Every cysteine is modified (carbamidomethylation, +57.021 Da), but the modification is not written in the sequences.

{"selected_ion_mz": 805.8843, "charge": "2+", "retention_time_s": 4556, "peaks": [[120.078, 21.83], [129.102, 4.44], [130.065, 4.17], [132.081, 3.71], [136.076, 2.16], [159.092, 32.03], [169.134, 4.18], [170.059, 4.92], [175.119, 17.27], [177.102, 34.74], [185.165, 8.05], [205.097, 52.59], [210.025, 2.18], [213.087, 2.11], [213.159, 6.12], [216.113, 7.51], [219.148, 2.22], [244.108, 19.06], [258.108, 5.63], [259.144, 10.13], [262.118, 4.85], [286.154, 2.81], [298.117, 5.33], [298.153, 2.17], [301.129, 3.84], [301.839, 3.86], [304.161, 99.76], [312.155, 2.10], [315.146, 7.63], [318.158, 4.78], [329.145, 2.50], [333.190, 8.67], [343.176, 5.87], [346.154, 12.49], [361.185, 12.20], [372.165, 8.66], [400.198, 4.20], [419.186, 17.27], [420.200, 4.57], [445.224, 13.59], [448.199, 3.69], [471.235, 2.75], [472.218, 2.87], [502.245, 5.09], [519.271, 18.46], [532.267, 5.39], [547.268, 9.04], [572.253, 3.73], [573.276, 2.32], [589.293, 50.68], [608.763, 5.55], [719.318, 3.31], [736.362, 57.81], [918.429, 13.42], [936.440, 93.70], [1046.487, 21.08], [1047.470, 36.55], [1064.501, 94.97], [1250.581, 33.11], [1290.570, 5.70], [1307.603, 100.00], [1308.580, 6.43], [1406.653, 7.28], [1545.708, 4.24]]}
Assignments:
m/z 175.119: y1
m/z 419.186: y3
m/z 532.267: y4
m/z 589.293: y5
m/z 736.362: y6
m/z 936.440: y8
m/z 1064.501: y9
m/z 1250.581: y10
m/z 1406.653: y12
m/z 205.097: b2
m/z 304.161: b3
m/z 361.185: b4
m/z 547.268: b5
m/z 1307.603: b12
m/z 918.429: y8-H2O
m/z 1046.487: y9-H2O
m/z 1047.470: y9-NH3
m/z 286.154: b3-H2O
m/z 343.176: b4-H2O
m/z 1290.570: b12-NH3
m/z 177.102: a2
m/z 333.190: a4
m/z 519.271: a5
m/z 216.113: int GW-CO
m/z 244.108: int GW
m/z 258.108: int QE
m/z 315.146: int WQ
m/z 329.145: int QEA
m/z 372.165: int GWQ
m/z 471.235: int VGWQ
m/z 120.078: imm(F)
m/z 159.092: imm(W)
Proposed peptide: GFVGWQEAFGLDER (0.99)
Modified residues: none; Precursor mass error: +1.0 ppm; Intensity explained: 86%; Bonds covered: 11 of 13; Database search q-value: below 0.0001; Protein: Rhodanese domain-containing protein (SMACR_00776, A0A8S9A3G7); Protein positions: 167-180; Organism: Sordaria macrospora; Neutral mass: 1609.754 Da; Order not fixed by the main ion series: G1-F2, E7-A8

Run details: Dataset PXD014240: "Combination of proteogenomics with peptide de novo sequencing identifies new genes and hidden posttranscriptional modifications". Source organism: Sordaria macrospora. Conditions of this sample: strain: R19027 (wild type); genotype: wild type; genome: PRJNA391581; material: mycelium; time: 7 days; medium: BMM liquid medium; method: trypsin digestion, pH 8. Peptides were generated by digestion with trypsin.